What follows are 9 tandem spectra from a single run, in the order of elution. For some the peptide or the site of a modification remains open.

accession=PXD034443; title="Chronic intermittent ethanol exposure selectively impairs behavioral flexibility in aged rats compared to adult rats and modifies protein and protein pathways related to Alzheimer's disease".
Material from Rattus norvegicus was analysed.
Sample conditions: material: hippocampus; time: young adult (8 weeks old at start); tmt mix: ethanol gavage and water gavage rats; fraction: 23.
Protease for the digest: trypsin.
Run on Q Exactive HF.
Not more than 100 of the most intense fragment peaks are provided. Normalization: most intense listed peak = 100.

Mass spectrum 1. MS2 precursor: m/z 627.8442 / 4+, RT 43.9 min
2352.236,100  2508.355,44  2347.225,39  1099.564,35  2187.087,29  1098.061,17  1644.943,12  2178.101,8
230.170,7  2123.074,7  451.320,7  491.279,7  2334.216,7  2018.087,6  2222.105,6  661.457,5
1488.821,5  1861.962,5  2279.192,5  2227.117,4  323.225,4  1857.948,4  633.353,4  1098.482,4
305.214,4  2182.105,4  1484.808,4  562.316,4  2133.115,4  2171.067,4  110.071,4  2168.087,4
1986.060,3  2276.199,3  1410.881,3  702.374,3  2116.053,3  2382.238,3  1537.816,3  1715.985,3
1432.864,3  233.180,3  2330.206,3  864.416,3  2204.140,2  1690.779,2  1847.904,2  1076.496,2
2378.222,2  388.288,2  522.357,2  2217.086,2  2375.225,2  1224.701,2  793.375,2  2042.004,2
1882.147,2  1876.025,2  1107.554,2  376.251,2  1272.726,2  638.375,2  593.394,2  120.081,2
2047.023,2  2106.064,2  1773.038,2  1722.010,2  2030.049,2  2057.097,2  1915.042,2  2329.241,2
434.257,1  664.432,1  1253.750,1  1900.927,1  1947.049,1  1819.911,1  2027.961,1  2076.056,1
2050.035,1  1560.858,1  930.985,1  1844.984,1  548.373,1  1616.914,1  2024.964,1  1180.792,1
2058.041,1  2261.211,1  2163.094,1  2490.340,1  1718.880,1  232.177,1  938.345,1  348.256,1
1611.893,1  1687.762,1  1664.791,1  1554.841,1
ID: [TMTpro]-ADAAC[Carbamidomethyl]APDTESK[TMTpro]PIK[TMTpro], carrying a sodium ion in place of a proton (+21.982 Da) at an undetermined site 40% / other 60%
Annotated peaks: y1 451.32, y3 661.46, y5 1180.79, y7 1410.88, y9 1644.94, y10 1715.99, y11 1876.03, y12 1947.05, y13 2018.09, y14 2133.12, b1 376.25, b2 491.28, b3 562.32, b4 633.35, b6 864.42, b8 1098.48, b12 1847.90, b14 2058.04, a1 348.26, a12 1819.91, a14 2030.05, p 2508.36, tag ion 305.21

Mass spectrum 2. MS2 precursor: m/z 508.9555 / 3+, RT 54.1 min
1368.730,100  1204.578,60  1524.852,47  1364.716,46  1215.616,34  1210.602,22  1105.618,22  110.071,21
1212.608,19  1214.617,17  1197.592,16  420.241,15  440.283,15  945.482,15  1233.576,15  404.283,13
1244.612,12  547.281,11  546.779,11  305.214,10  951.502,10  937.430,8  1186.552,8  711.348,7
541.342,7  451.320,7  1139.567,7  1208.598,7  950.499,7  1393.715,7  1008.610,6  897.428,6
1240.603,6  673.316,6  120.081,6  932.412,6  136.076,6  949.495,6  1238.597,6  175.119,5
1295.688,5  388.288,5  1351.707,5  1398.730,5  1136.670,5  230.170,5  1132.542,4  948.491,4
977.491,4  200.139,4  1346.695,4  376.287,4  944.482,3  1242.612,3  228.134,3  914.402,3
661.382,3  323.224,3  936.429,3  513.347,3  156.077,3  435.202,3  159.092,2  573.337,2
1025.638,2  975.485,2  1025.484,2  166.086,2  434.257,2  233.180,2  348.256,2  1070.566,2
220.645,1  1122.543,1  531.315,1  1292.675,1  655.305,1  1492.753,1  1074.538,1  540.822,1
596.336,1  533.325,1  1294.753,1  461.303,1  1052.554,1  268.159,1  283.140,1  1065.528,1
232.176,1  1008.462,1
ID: no reliable match

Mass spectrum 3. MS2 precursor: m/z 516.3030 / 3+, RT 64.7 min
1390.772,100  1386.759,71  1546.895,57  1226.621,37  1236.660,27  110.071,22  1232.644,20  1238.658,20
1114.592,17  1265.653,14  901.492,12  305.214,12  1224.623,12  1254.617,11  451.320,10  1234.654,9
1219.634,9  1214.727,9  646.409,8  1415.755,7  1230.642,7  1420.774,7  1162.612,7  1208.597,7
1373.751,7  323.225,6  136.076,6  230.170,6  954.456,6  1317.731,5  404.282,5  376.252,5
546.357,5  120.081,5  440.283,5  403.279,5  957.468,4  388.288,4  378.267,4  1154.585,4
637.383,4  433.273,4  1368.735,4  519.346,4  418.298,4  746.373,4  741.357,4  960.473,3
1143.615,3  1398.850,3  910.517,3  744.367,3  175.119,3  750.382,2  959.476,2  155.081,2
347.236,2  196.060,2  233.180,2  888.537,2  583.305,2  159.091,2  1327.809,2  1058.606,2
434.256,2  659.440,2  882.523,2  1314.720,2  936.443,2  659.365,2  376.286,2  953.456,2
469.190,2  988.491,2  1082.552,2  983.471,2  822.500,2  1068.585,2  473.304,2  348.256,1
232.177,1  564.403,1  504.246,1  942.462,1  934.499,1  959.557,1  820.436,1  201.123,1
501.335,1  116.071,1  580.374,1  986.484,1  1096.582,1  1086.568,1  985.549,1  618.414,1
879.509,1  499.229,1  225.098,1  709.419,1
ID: [TMTpro]-VLELEGEK[TMTpro] and a sodium ion in place of a proton (+21.982 Da), position not fixed by the fragments 25% / other 75%
Annotated peaks: y1 451.32, y3 637.38, y5 901.49, y7 1143.62, b1 404.28, b3 646.41, b5 910.52, b7 1096.58, a1 376.29, a3 618.41, a5 882.52, a7 1068.59, p 1546.90, tag ion 305.21

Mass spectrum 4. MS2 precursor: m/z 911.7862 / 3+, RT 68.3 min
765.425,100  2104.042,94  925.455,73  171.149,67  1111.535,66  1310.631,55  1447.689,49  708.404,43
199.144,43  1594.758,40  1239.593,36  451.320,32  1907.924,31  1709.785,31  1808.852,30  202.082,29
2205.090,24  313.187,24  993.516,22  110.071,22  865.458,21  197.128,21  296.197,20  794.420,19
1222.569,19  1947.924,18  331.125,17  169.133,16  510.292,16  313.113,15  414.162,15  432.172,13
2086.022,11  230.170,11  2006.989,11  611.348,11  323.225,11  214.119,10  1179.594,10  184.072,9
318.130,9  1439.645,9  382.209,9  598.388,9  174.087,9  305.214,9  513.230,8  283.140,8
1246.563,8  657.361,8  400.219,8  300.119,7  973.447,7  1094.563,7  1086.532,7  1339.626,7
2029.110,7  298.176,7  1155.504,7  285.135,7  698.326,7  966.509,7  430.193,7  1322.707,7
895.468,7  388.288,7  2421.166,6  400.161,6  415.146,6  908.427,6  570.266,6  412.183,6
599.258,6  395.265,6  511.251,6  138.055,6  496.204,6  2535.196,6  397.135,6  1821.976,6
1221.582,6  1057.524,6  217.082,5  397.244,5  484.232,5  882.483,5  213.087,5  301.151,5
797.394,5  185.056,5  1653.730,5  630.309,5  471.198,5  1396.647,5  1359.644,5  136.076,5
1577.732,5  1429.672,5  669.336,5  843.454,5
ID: VVNSETPVVVDFHAQWC[Carbamidomethyl]GPC[Carbamidomethyl]K[TMTpro] 99%
Explained intensity: 78% | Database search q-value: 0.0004
Annotated peaks: y1 451.32, y2 611.35, y3 708.40, y4 765.43, y5 925.46, y6 1111.54, y7 1239.59, y8 1310.63, y9 1447.69, y10 1594.76, y11 1709.79, y12 1808.85, y13 1907.92, y14 2006.99, y15 2104.04, y16 2205.09, y18 2421.17, y19 2535.20, b2 199.14, b3 313.19, b4 400.22, b6 630.31, y5-17 908.43, y7-17 1222.57, y10-17 1577.73, y15-18 2086.02, b4-18 382.21, b5-18 511.25, a2 171.15, PV-28 internal 169.13, NS-28 internal 174.09, NS-18 internal 184.07, PV internal 197.13, NS internal 202.08, VN internal 214.12, SE internal 217.08, VNS-18 internal 283.14, FH internal 285.14, PVV internal 296.20, TPV internal 298.18, SET-18 internal 300.12, VNS internal 301.15, NSE-18 internal 313.11, SET internal 318.13, NSE internal 331.13, PVVV internal 395.27, TPVV internal 397.24, DFH internal 400.16, VNSE internal 430.19, NSET internal 432.17, DFHA internal 471.20, FHAQ internal 484.23, PVVVD internal 510.29, PVVVDF internal 657.36, imm H 110.07, tag ion 305.21

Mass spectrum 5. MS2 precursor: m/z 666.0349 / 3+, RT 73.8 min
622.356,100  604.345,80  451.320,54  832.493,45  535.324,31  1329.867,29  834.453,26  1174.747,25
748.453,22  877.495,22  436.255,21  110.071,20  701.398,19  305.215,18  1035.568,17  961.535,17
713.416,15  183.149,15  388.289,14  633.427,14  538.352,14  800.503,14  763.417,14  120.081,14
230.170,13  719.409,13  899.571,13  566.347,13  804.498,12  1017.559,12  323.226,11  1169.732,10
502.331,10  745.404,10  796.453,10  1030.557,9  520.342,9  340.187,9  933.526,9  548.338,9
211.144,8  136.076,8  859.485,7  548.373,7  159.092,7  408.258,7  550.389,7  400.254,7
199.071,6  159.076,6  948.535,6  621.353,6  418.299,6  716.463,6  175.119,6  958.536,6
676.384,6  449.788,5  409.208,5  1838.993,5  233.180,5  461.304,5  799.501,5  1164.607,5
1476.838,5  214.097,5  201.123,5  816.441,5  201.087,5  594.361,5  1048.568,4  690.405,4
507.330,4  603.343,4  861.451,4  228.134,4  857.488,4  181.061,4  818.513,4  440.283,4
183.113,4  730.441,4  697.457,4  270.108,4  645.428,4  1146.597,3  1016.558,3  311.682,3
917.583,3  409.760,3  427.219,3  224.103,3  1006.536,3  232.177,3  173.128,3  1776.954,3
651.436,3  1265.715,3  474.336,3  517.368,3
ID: unidentified

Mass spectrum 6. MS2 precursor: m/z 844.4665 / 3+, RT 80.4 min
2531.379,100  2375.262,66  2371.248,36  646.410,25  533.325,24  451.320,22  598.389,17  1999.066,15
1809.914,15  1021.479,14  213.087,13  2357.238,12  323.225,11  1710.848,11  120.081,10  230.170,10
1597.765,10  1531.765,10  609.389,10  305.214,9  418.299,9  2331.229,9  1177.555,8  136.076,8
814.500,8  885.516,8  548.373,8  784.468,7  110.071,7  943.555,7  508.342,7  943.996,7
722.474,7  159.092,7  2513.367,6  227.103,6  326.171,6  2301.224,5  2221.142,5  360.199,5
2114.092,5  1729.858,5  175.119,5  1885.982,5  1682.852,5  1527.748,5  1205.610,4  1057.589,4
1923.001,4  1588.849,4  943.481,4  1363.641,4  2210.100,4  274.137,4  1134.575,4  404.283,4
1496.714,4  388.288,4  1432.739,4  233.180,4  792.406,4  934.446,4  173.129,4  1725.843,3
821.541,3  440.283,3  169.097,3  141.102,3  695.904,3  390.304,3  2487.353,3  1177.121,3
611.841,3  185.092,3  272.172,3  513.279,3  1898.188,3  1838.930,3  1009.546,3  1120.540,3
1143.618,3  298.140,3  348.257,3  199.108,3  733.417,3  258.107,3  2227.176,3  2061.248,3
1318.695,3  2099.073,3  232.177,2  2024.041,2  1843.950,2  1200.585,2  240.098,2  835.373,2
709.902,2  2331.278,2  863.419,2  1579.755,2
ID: [TMTpro]-IDLPAENSNSETIVITGK[TMTpro] plus a sodium ion in place of a proton (+21.982 Da), site not determined 90%
Annotated peaks: y1 451.32, y2 508.34, y3 609.39, y4 722.47, y5 821.54, y12 1588.85, y15 1885.98, y16 1999.07, y17 2114.09, b1 418.30, b2 533.33, b3 646.41, b5 814.50, b7 1057.59, b11 1496.71, b12 1597.77, b13 1710.85, b14 1809.91, b15 1923.00, b16 2024.04, b12-18 1579.76, a1 390.30, a13 1682.85, p 2531.38, PAE internal 298.14, DLP internal 326.17, tag ion 305.21

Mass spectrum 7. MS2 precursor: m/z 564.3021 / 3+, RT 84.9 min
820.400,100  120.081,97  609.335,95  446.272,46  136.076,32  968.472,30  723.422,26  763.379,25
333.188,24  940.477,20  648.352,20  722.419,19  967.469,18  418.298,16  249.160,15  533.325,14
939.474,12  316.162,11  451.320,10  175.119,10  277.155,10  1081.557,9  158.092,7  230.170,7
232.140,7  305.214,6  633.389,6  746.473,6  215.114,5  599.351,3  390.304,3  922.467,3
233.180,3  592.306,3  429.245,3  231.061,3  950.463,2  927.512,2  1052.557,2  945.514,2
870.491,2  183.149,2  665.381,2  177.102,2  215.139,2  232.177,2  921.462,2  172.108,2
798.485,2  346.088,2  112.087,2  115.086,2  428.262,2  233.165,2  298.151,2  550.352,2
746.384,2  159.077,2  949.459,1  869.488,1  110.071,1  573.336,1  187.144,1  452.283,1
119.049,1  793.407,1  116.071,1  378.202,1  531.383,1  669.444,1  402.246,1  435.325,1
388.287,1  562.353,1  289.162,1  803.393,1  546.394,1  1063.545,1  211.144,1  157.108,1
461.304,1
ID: [TMTpro]-LDDDGFLYITGR as its M+2 isotope 99%
Explained intensity: 88%
Annotated peaks: y1 175.12, y2 232.14, y3 333.19, y4 446.27, y5 609.34, y6 722.42, y7 869.49, b1 418.30, b2 533.33, b3 648.35, b4 763.38, b5 820.40, b6 967.47, y1-18 157.11, y1-17 158.09, y2-17 215.11, y3-17 316.16, y4-18 428.26, y4-17 429.25, y5-17 592.31, b6-18 949.46, a1 390.30, a6 939.47, TG internal 159.08, IT-28 internal 187.14, IT internal 215.14, DD internal 231.06, LY-28 internal 249.16, LY internal 277.16, DDD internal 346.09, YIT internal 378.20, imm R-17 112.09, imm F 120.08, imm Y 136.08, tag ion 305.21, y6 isotope 723.42, y7 isotope 870.49, a6 isotope 940.48, b6-18 isotope 950.46, b6 isotope 968.47

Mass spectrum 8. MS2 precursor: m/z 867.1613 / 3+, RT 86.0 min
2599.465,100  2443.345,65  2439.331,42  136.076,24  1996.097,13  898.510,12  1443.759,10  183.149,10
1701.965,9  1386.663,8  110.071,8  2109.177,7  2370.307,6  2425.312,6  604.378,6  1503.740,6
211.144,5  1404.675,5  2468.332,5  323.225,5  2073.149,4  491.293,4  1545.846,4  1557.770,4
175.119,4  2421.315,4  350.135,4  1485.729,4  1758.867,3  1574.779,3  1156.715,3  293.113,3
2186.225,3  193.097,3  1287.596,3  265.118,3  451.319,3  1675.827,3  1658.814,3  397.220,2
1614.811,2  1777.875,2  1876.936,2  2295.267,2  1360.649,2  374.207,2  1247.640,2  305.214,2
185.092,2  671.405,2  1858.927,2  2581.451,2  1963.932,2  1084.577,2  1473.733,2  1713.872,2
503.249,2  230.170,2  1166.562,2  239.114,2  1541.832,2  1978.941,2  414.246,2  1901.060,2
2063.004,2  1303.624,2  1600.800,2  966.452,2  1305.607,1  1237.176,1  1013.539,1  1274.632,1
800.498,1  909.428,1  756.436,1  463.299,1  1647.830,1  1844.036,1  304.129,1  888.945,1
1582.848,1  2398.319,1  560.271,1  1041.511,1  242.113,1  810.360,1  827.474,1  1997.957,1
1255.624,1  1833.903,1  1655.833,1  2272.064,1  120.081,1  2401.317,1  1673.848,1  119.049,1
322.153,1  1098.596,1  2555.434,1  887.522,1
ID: [TMTpro]-WLPVSLRPVYADAAGTALPAAR 99%
Explained intensity: 44% | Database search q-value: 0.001
Annotated peaks: y1 175.12, y4 414.25, y8 756.44, y9 827.47, y10 898.51, y11 1013.54, y12 1084.58, y13 1247.64, y15 1443.76, y20 1996.10, y21 2109.18, b1 491.29, b2 604.38, b4 800.50, b5 887.52, b7 1156.72, b12 1701.97, b14 1844.04, b15 1901.06, b17 2073.15, b18 2186.23, y4-17 397.22, a1 463.30, p 2599.47, YAD internal 350.14, imm Y 136.08, tag ion 305.21

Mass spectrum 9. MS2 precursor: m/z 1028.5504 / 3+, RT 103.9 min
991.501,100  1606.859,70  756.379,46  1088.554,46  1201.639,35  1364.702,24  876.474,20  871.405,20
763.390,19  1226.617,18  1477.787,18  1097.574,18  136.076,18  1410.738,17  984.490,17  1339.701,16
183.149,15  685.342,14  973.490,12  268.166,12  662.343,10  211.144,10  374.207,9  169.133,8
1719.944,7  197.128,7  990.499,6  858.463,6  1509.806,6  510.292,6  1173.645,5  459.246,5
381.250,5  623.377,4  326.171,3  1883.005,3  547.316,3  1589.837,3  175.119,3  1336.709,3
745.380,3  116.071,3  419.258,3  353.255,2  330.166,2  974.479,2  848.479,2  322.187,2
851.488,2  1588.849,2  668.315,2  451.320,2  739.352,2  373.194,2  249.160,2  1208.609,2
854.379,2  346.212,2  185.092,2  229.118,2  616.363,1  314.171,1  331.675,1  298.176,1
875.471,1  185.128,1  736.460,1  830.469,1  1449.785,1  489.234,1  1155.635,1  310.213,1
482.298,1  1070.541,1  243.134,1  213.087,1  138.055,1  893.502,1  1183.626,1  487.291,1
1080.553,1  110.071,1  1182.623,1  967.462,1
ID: [TMTpro]-NQDTLDPIYLPVALELLDAPEHFR 99%
Explained intensity: 95% | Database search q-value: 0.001
Annotated peaks: y1 175.12, y2 322.19, y3 459.25, y5 685.34, y6 756.38, y7 871.41, y8 984.49, y9 1097.57, y10 1226.62, y11 1339.70, y12 1410.74, y13 1509.81, y14 1606.86, y15 1719.94, y16 1883.01, b1 419.26, b2 547.32, b3 662.34, b4 763.39, b5 876.47, b6 991.50, b7 1088.55, b8 1201.64, b9 1364.70, b10 1477.79, y5-17 668.32, y6-17 739.35, y7-17 854.38, y8-17 967.46, y9-17 1080.55, y10-18 1208.61, y14-18 1588.85, y14-17 1589.84, b4-18 745.38, b5-18 858.46, b6-18 973.49, b6-17 974.48, b7-18 1070.54, b8-18 1183.63, a5 848.48, a8 1173.65, a9 1336.71, a10 1449.79, PV-28 internal 169.13, PI-28 internal 183.15, DP-28 internal 185.09, AL internal 185.13, PV internal 197.13, PI internal 211.14, DP internal 213.09, LD internal 229.12, LE internal 243.13, PVA internal 268.17, LPV internal 310.21, ALE internal 314.17, LDP internal 326.17, DTL internal 330.17, PIY internal 374.21, LPVA internal 381.25, PIYL internal 487.29, DPIY internal 489.23, PVALE internal 510.29, PVALEL internal 623.38, imm H 110.07, imm Y 136.08